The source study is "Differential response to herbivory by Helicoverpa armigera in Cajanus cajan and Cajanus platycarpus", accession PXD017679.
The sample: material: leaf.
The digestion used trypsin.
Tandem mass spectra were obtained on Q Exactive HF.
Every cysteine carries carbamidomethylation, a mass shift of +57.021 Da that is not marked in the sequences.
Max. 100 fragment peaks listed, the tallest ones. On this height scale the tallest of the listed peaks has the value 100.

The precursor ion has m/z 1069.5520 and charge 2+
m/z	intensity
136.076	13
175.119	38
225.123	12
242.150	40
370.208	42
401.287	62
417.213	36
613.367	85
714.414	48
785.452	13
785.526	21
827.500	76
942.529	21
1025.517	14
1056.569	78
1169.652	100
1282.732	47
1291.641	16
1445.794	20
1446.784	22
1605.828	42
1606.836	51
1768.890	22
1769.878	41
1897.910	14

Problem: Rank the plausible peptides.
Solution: IQQYCYLLNDLTPDLLR (near certain)

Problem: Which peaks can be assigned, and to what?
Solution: imm(Y) = 136.076, y1 = 175.119, b2-NH3 = 225.123, b2 = 242.150, b3 = 370.208, y3 = 401.287, y5 = 613.367, y6 = 714.414, y7 = 827.500, y8 = 942.529, y9 = 1056.569, y10 = 1169.652, y11 = 1282.732, y12 = 1445.794, y13 = 1605.828, y13 13C = 1606.836, y14 = 1768.890

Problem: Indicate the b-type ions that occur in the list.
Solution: b2 and b3.

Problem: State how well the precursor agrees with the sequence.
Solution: The calculated m/z is 1069.5512, so the error is +0.8 ppm.

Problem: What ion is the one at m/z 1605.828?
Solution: Identity of m/z 1605.828: y13 - the last 13 residues (CYLLNDLTPDLLR), charge 1+.